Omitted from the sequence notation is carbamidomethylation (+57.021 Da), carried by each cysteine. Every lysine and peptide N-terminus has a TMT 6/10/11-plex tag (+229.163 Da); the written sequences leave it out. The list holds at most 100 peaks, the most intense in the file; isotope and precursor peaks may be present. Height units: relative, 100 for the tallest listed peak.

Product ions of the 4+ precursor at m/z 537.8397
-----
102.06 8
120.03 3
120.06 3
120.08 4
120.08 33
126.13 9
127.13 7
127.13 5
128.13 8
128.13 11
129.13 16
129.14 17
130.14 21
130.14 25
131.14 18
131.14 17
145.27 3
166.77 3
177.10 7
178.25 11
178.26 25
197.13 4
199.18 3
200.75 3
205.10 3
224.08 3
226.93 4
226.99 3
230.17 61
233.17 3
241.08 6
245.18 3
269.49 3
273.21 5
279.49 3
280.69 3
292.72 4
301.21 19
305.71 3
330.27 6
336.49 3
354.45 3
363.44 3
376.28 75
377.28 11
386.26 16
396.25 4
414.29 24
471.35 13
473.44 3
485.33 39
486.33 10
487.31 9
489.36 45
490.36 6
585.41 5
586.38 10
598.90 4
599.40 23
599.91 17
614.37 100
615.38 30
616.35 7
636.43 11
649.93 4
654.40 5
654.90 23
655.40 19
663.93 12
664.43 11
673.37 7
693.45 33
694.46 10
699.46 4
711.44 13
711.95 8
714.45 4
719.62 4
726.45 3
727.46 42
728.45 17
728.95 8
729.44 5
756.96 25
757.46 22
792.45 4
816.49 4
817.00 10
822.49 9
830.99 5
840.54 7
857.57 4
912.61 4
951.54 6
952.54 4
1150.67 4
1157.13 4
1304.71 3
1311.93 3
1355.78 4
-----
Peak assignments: y1 +K = 376.28 | y2 +I = 489.36 | y2^2 = 245.18 | y3 +F = 636.43 | y4 +G = 693.45 | y5 +E = 822.49 | y6 +E = 951.54 | y7^2 +K = 654.90 | y8^2 +L = 711.44 | b1 +A = 301.21 | b2 +I = 414.29 | b3 +A = 485.33 | b4 +E = 614.37 | b5 +I = 727.46 | b6 +L = 840.54 | b7^2 +K = 599.40 | b8^2 +E = 663.93 | b9^2 +E = 728.45 | b10^2 +G = 756.96 | y2-H2O = 471.35 | a1 = 273.21 | a4 = 586.38 | a5 = 699.46 | int(GF-CO) = 177.10 | int(GF) = 205.10 | int(KE) = 487.31 | int(KEE) = 616.35 | int(KEEG) = 673.37 | int(LKEE) = 729.44 | imm. E = 102.06 | imm. F = 120.08 | intact tag = 230.17 | tag reporter = 126.13 | tag reporter = 127.13 | tag reporter = 127.13 | tag reporter = 128.13 | tag reporter = 128.13 | tag reporter = 129.13 | tag reporter = 129.14 | tag reporter = 130.14 | tag reporter = 130.14 | tag reporter = 131.14 | tag reporter = 131.14 | y1 iso1 = 377.28 | b3 iso1 = 486.33 | y2 iso1 = 490.36 | b7^2 iso1 = 599.91 | b4 iso1 = 615.38 | y7^2 iso1 = 655.40 | b8^2 iso1 = 664.43 | y4 iso1 = 694.46 | y8^2 iso1 = 711.95 | b9^2 iso1 = 728.95 | b10^2 iso1 = 757.46 | y6 iso1 = 952.54
Sequence: AIAEILKEEGFIK (secure)
Formula: C92[13C]12H173N18[15N]3O26
Intensity explained: 83%
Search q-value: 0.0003
From protein: Small ribosomal subunit protein uS8 (rpsH, B8G1Y0)
Organism: Desulfitobacterium hafniense
Observed mass: 2147.330 Da

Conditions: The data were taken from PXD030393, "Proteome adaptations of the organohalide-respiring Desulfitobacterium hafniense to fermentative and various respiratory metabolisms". Source organism: Desulfitobacterium hafniense DCB-2. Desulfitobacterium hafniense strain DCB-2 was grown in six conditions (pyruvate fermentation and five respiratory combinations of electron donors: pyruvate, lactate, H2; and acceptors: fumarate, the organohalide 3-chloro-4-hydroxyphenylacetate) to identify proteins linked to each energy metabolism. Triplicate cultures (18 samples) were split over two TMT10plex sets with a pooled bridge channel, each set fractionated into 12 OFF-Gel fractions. Recorded for this sample: strain: DCB-2; material: cells; extract: OFF-Gel peptide fraction; fraction: 03. The protease here was trypsin. Acquisition: HCD on Orbitrap Fusion Lumos.